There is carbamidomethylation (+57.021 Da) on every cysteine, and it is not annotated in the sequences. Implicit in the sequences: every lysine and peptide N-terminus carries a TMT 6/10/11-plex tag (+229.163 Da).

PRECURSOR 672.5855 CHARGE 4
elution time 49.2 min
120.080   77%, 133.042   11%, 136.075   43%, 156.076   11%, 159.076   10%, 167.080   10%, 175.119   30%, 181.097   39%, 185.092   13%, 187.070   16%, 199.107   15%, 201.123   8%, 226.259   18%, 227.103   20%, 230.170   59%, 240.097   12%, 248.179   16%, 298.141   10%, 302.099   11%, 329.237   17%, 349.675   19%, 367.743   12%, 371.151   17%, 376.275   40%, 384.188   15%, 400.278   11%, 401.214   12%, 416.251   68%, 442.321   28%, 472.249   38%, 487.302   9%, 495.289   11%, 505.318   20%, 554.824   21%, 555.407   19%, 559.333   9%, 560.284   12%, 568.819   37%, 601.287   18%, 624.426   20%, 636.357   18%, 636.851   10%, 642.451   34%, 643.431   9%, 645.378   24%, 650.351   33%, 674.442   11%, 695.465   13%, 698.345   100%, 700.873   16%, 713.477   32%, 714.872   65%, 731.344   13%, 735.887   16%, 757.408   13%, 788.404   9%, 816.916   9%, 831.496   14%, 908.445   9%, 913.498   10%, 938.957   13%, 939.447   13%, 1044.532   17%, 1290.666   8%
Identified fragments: 175.119 y1 +R, 401.214 y3 +PE, 472.249 y4 +A, 601.287 y5 +E, 698.345 y6 +P, 349.675 y6^2, 831.496 b3 +KED, 416.251 b3^2, 495.289 b5^2 +GT, 568.819 b6^2 +F, 650.351 b7^2 +Y, 714.872 b8^2 +E, 788.404 b9^2 +F, 816.916 b10^2 +G, 938.957 b12^2 +ED, 384.188 y3-NH3, 908.445 y8-H2O, 159.076 GT internal, 187.070 GE internal, 199.107 PE-CO internal, 227.103 PE internal, 298.141 PEA internal, 302.099 EDG internal, 120.080 immonium F, 136.075 immonium Y, 230.170 cleaved tag
Top candidate: KEDGTFYEFGEDIPEAPER
Match confidence: 99%
Lower-ranked matches: -
Modifications: only the fixed ones | Elemental formula: C115[13C]8H181N25[15N]2O40 | Calculated monoisotopic mass: 2686.3168 Da | Error: -1.5 ppm | Bond coverage: 13 of 18 | Protein: Asparagine--tRNA ligase, cytoplasmic (NARS1, O43776) | Protein positions: 407-425 | Neutral mass: 2686.313 Da | Order taken from the database: K1-D3, G4-T5, E11-D12, P17-E18

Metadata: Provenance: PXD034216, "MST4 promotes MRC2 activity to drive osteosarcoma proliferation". The analysed material came from Homo sapiens. Sample conditions: strain: SaOS-2; material: osteosarcoma cells; tmt mix: MST4 overexpression and empty vector control, three replicates each. The digesting enzyme was trypsin. Precursors were fragmented using HCD; instrument: Orbitrap Fusion.